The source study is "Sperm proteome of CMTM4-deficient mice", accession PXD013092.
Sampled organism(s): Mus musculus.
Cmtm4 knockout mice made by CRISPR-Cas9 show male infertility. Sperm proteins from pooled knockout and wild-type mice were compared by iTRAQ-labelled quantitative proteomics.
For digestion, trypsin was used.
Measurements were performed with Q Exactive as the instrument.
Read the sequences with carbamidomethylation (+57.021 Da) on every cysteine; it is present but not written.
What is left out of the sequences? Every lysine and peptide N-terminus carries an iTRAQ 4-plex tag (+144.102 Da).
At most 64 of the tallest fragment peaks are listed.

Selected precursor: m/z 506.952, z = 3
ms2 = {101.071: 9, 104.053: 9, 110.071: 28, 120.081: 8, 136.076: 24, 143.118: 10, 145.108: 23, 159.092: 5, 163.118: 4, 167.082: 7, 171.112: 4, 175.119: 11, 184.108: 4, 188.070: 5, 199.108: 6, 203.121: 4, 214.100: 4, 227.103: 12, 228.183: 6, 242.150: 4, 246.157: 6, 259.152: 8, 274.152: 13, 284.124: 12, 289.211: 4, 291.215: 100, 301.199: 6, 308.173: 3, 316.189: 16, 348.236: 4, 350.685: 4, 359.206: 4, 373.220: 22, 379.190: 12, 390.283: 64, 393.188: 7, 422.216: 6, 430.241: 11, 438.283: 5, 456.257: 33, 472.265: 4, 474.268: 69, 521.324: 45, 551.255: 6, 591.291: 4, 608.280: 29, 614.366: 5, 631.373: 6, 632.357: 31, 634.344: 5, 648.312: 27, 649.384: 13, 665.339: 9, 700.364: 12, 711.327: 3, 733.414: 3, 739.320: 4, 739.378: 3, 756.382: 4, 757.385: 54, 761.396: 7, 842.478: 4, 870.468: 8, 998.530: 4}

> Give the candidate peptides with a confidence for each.
EVTPEGLQMVK
Conf.: confident, 99%

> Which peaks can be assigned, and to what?
101.071: Imm-Q | 104.053: Imm-M | 143.118: GL-CO internal | 145.108: whole tag | 171.112: GL internal | 199.108: TP internal | 227.103: PE internal | 242.150: LQ internal | 246.157: a1 | 274.152: b1 | 284.124: PEG internal | 291.215: y1 | 373.220: b2 | 390.283: y2 | 456.257: b3-H2O | 474.268: b3 | 521.324: y3 | 631.373: y4-H2O | 632.357: y4-NH3 | 649.384: y4 | 700.364: b5 | 739.378: b6-H2O | 757.385: b6 | 842.478: a7 | 870.468: b7 | 998.530: b8